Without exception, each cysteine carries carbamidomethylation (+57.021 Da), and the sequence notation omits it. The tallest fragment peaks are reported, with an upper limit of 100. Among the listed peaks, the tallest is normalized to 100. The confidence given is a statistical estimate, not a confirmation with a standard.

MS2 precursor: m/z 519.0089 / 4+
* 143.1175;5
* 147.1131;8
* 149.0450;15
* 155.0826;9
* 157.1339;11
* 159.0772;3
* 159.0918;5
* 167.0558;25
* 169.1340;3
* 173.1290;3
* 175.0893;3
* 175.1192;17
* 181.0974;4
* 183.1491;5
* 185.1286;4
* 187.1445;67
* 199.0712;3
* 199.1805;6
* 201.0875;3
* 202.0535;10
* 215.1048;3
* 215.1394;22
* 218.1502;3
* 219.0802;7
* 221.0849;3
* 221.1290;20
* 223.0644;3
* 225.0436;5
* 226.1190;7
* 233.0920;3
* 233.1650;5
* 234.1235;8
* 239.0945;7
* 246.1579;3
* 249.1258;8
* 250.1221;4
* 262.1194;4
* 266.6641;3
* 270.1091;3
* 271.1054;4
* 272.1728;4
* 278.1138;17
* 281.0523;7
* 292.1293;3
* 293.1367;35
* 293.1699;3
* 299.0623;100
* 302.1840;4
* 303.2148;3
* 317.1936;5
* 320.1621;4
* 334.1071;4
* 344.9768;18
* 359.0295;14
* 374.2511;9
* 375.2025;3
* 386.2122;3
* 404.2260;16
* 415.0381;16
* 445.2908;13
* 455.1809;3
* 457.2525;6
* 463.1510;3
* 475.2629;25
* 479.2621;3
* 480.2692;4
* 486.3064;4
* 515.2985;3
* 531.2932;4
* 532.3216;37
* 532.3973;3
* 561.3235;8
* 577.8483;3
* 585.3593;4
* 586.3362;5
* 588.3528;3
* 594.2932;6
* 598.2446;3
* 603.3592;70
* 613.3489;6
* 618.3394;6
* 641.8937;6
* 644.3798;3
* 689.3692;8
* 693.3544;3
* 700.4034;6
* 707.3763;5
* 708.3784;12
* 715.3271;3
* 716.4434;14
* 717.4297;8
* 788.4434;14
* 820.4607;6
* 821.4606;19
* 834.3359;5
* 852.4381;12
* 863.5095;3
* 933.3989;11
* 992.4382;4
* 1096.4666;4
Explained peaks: 603.3592 = y6, 532.3216 = y5, 716.4434 = y7, 445.2908 = y4, 933.3989 = b8, 374.2511 = y3, 155.0826 = b2-64, 147.1131 = y1, 219.0802 = b2, 834.3359 = b7, 586.3362 = y6-17, 302.1840 = y6^2, 1096.4666 = b9, 334.1071 = b3, 266.6641 = y5^2, 463.1510 = b4, 863.5095 = y8, 515.2985 = y5-17, 270.1091 = b3-64, 375.2025 = internal NFL, 303.2148 = y2
Peptide: AM[Oxidation]DENKEVYNFLASAARK
How sure: 0.99
Mods: oxidation on M2
Elemental formula: C89H141N25O30S
Calculated monoisotopic mass: 2071.9997 Da
Mass error: +3.3 ppm
Intensity explained: 23%
Bond coverage: 14 of 17
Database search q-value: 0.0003
Protein match: Aconitate hydratase A (acnA, A0A0K2G845)
Location: 108-125
Protein's organism: Nitrospira moscoviensis
Measured neutral mass: 2072.006 Da
Order taken from the database: A1-M2, N5-E7
Another precursor seems to contribute: TLLLDNFAK (2+), giving 215.1394 = b2, 218.1502 = y2, 479.2621 = y4, 594.2932 = y5, 707.3763 = y6, 820.4607 = y7

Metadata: Organism: Nitrospira moscoviensis. The sample: strain: M-1; genome: NZ_CP011801.1; material: cells; medium: NOB mineral salts medium with nitrite; setting: membrane bioreactor, steady state; extract: membrane protein fraction (DDM solubilised). Protease: trypsin. Instrument for these spectra: Q Exactive.